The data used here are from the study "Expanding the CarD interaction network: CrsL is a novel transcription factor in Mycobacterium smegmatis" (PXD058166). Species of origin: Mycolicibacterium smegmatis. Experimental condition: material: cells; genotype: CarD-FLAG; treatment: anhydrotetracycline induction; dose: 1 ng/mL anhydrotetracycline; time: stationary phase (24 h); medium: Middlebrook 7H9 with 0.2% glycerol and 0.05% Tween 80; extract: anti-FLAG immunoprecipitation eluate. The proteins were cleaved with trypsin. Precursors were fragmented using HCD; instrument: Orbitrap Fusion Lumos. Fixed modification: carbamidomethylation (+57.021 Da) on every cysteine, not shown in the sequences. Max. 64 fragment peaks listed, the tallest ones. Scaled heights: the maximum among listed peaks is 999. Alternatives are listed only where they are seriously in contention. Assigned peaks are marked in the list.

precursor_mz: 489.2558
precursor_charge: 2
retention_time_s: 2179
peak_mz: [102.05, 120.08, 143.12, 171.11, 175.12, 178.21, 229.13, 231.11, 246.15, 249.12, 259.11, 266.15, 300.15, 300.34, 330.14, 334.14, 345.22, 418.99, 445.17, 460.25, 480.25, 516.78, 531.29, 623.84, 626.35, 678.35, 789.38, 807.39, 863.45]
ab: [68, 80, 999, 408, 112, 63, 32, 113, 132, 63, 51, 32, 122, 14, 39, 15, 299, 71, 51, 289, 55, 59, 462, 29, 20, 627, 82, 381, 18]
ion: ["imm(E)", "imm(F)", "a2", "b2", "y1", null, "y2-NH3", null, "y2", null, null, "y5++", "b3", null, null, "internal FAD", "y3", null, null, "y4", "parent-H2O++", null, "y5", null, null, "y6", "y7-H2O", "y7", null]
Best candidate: GLEFADVAR
Reliability: 0.99
Modified residues: none
Elemental formula: C43H68N12O14
Calculated monoisotopic mass: 976.4978 Da
Mass error: -0.8 ppm
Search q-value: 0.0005
Protein: DoxX (MSMEI_3172, I7FDP6)
Species: Mycolicibacterium smegmatis